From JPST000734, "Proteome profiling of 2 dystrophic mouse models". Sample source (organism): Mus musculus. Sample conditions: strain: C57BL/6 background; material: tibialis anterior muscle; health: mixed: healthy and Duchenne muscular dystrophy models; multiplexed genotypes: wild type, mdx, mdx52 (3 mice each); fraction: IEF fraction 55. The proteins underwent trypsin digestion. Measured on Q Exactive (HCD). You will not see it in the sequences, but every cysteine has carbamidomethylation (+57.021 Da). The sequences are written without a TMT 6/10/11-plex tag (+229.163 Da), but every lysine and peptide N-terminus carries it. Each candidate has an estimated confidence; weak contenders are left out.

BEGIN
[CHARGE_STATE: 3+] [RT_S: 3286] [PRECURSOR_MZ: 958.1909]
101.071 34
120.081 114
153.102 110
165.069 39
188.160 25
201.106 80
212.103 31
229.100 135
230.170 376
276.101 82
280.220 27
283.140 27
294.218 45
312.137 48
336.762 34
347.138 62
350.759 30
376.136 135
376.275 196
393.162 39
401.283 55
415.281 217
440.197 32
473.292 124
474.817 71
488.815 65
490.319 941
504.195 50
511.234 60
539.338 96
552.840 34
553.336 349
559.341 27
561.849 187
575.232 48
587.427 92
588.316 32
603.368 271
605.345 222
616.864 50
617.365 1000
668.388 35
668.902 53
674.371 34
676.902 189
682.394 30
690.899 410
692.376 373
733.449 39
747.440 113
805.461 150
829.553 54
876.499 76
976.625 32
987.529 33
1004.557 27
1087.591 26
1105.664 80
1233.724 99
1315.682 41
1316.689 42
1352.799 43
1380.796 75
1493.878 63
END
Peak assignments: {"376.275": "y1 +K", "490.319": "y2 +N", "605.345": "y3 +N[+0.9840]", "692.376": "y4 +S", "805.461": "y5 +I", "876.499": "y6 +A", "1004.557": "y7 +Q", "587.427": "b1 +K", "294.218": "b1²⁺", "350.759": "b2²⁺ +I", "829.553": "b3 +E", "415.281": "b3²⁺", "976.625": "b4 +F", "488.815": "b4²⁺", "1105.664": "b5 +E", "553.336": "b5²⁺", "1233.724": "b6 +Q", "617.365": "b6²⁺", "1380.796": "b7 +F", "690.899": "b7²⁺", "1493.878": "b8 +L", "747.440": "b8²⁺", "473.292": "y2-NH3", "588.316": "y3-NH3", "674.371": "y4-H2O", "987.529": "y7-NH3", "1315.682": "y10-CH4SO", "1352.799": "a7", "376.136": "PM[+15.9949]M internal", "504.195": "PM[+15.9949]MQ internal", "575.232": "PM[+15.9949]MQA internal", "101.071": "Imm-Q", "120.081": "Imm-F", "230.170": "intact tag", "1316.689": "y10-CH4SO isotope"}
What it could be:
  KIEFEQFLPM[+15.9949]MQAISN[+0.9840]NK (possible)
  KIEFEQFLPMM[+15.9949]QAISN[+0.9840]NK (possible)
Source protein: Myosin light chain 1/3, skeletal muscle isoform (Myl1, P05977)
Species: Mus musculus
Precursor neutral mass: 2871.551 Da